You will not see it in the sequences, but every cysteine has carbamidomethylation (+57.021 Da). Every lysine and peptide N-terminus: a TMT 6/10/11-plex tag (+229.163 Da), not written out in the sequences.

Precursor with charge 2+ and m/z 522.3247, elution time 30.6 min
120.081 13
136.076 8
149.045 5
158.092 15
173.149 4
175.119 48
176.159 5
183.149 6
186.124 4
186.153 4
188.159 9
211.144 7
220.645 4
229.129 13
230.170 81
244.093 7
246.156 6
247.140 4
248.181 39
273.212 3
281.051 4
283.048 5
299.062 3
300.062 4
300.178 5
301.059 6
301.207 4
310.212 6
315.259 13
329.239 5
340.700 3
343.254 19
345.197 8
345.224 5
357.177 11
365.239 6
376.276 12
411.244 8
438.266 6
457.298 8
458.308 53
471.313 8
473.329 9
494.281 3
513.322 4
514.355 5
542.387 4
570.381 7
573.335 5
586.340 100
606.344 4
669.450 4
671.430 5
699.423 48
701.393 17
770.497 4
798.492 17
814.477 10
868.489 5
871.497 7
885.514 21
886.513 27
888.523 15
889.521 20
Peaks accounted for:
mz,ion
175.119,y1 +R
246.156,y2 +A
345.224,y3 +V
458.308,y4 +L
573.335,y5 +D
701.393,y6 +Q
343.254,b1 +I
471.313,b2 +Q
586.340,b3 +D
699.423,b4 +L
798.492,b5 +V
158.092,y1-17
229.129,y2-17
315.259,a1
671.430,a4
770.497,a5
513.322,p-18^2
244.093,internal QD
357.177,internal QDL
230.170,tag ion
Top hit: IQDLVAR
Conf.: very high, 99%
PTMs: only the fixed ones
Formula: C43[13C]4H83N12[15N]O13
Bond coverage: 6 of 6
Organism: Rattus norvegicus
Order taken from the database: none

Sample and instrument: The biological material was derived from Rattus norvegicus. Recorded for this sample: material: whole brain. Protease for the digest: trypsin. Fragmentation by HCD; spectra measured on Orbitrap Fusion.